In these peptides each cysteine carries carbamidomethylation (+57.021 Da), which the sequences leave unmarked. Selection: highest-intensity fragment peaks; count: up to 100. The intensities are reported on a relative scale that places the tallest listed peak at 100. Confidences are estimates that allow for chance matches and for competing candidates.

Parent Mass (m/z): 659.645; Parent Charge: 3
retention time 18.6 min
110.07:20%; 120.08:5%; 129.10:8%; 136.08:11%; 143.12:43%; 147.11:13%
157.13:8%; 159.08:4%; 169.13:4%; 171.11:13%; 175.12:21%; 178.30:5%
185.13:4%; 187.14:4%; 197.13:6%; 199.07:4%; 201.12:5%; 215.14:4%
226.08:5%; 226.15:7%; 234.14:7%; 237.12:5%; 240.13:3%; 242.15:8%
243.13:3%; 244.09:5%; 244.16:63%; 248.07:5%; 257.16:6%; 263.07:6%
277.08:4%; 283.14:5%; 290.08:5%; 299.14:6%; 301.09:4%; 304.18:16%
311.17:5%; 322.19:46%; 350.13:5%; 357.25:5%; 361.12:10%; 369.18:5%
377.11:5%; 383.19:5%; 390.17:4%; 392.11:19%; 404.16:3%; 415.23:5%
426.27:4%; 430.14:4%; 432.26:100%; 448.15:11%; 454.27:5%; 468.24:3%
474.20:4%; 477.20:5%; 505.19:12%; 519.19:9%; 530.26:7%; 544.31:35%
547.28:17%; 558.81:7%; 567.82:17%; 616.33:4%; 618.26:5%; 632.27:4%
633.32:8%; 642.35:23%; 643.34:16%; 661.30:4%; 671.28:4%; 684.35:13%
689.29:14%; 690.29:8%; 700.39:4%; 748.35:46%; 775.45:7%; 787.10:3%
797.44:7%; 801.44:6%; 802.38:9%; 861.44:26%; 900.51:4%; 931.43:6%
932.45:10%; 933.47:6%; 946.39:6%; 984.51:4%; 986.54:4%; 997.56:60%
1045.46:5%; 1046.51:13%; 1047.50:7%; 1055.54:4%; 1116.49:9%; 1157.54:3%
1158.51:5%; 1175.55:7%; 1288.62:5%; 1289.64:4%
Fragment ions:
m/z 147.11: y1+ +K
m/z 244.16: y2+ +P
m/z 357.25: y3+ +I
m/z 633.32: y5+ +M[+15.9949]E
m/z 748.35: y6+ +D
m/z 861.44: y7+ +I
m/z 1046.51: y9+ +NA
m/z 1175.55: y10+ +E
m/z 171.11: b2+ +GI
m/z 242.15: b3+ +A
m/z 689.29: b7+
m/z 802.38: b8+ +I
m/z 931.43: b9+ +E
m/z 1045.46: b10+ +N
m/z 1116.49: b11+ +A
m/z 129.10: y1-H2O+
m/z 226.15: y2-H2O+
m/z 684.35: y6-CH4SO+
m/z 1157.54: y10-H2O+
m/z 311.17: b4-H2O+
m/z 671.28: b7-H2O+
m/z 143.12: a2+
m/z 361.12: int. CEA
m/z 377.11: int. SCE
m/z 392.11: int. DM[+15.9949]E
m/z 448.15: int. ASCE
m/z 474.20: int. CEAI
m/z 505.19: int. IDM[+15.9949]E
Call: GIASCEAIENAIDM[+15.9949]EIPK
Chance of being right: 0.99
Modifications: oxidation on M14
Elemental formula: C82H137N21O31S2
Calculated monoisotopic mass: 1975.9231 Da
Backbone bonds with an ion: 12 of 17
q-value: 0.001
Neutral mass: 1975.913 Da
Peptide ends: one end was not made by the enzyme
Order taken from the database: G1-I2, S4-A7, M14-E15

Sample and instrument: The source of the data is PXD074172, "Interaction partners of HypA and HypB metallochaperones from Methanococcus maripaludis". Species: Methanococcus maripaludis. Digestion of the proteins employed trypsin. Acquisition instrument: Orbitrap Fusion Lumos.